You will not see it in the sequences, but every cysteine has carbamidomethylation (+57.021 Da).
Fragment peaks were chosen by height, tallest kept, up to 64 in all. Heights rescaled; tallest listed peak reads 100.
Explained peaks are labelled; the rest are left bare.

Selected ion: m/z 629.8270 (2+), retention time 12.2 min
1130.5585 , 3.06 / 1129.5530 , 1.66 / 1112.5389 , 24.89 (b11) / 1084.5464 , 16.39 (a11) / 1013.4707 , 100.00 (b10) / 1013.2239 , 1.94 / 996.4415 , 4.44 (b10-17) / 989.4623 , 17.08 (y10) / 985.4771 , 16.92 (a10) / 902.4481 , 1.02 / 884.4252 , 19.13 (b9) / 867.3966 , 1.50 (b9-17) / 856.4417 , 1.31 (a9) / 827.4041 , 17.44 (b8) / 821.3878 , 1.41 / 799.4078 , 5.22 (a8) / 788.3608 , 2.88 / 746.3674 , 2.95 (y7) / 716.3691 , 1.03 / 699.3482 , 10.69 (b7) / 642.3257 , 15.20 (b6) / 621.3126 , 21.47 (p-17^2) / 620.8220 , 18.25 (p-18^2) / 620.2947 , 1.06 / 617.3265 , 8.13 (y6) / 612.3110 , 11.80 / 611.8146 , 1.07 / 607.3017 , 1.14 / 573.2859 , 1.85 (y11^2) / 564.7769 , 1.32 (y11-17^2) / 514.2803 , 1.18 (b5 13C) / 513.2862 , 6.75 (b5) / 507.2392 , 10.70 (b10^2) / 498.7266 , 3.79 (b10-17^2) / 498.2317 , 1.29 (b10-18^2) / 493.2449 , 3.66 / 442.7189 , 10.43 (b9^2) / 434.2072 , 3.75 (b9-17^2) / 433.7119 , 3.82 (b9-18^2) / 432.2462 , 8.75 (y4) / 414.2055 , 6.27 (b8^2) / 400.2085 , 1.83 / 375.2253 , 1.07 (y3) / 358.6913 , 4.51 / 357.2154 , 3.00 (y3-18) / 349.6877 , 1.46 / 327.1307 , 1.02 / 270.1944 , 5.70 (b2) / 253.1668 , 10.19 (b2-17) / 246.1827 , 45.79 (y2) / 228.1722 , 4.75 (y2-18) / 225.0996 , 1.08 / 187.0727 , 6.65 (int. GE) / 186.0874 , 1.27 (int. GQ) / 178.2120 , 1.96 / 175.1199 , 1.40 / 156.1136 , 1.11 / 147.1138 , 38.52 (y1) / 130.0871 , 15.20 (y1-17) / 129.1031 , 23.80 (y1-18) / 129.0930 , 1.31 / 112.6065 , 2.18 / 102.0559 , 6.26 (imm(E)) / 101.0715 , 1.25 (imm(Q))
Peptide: LRGGEEGQGEVK
Confidence in the match: 0.99
Calculated mass: 1257.6313 Da; Precursor error: +6.4 ppm; Share of listed intensity explained: 91%; Backbone bonds with an ion: 9 of 11; Peptide ends: one end was not made by the enzyme; Stretches of unproven order: G3-E5

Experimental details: Experimental condition: run type: standard; material: synthetic tryptic peptide pool. Instrument: Orbitrap Fusion ETD (fragmentation by HCD). Material: synthetic peptides.